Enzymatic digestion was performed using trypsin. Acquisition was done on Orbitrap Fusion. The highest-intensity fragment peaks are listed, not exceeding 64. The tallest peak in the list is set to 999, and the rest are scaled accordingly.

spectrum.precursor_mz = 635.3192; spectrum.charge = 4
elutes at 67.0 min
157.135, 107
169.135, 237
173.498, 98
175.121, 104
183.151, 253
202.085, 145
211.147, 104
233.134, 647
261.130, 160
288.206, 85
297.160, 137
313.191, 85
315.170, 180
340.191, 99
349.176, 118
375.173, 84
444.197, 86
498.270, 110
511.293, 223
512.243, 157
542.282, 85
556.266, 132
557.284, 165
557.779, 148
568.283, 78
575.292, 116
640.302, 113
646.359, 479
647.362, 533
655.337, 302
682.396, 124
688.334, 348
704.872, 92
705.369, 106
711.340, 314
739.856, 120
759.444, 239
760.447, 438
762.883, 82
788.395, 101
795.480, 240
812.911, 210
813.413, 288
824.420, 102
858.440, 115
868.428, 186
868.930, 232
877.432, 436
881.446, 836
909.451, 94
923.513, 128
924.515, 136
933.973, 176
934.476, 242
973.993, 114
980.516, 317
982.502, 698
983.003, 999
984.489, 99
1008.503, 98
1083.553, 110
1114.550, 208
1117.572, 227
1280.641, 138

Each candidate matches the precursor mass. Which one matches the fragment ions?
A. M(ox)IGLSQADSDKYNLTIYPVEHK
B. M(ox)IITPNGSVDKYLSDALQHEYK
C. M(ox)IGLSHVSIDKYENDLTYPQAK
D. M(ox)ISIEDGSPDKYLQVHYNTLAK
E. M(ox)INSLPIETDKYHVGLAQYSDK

Choice E, M(ox)INSLPIETDKYHVGLAQYSDK. Matches among the b and y ions: 1 for A, 1 for B, 1 for C, 1 for D and 18 for E.

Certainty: 0.99
Fragment assignments:
983.003,y17++ isotope
881.446,y8
982.502,y17++
233.134,a2
877.432,y15++
980.516,y9
711.340,y6
655.337,y17+++
813.413,y14++ isotope
183.151,int. LP-CO
934.476,y16++ isotope
868.930,y15-H2O++ isotope
1117.572,y10
511.293,b5-CH4SO
812.911,y14++
868.428,y15-H2O++
315.170,int. INS
933.973,y16++
557.284,b5-H2O
261.130,b2
512.243,y4
202.085,int. NS
1280.641,y11
297.160,int. INS-H2O
556.266,int. PIETD
349.176,y3
575.292,b5
973.993,y17-NH3++
640.302,y5
705.369,y12++ isotope
211.147,int. LP
824.420,y7
340.191,int. PIE
704.872,y12++
444.197,b4-H2O
313.191,int. LAQ
375.173,b3